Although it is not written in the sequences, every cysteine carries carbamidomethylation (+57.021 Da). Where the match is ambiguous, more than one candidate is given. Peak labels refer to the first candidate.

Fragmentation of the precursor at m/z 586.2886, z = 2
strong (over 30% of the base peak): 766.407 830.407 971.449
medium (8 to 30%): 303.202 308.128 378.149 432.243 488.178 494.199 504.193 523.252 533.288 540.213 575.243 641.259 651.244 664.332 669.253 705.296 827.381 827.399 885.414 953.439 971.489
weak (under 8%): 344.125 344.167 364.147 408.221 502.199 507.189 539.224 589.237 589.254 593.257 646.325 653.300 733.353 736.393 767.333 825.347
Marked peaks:
303.202: y3
432.243: y4
533.288: y5
646.325: y6-H2O
664.332: y6
827.399: y7
953.439: y9-H2O
971.449: y9
Interpretation: TVSGYMTEVGK, very strong
Molecular formula: C50H82N12O18S; Calculated monoisotopic mass: 1170.5591 Da; Precursor error: +3.0 ppm; Explained intensity: 38%; Bonds covered: 6 of 10; Measured neutral mass: 1170.563 Da

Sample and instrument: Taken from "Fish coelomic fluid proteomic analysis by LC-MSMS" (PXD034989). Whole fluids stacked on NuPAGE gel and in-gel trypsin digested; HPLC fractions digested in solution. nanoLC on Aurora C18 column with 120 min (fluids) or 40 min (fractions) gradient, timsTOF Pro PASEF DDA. The proteins had been digested by trypsin. Mass spectrometer: timsTOF Pro.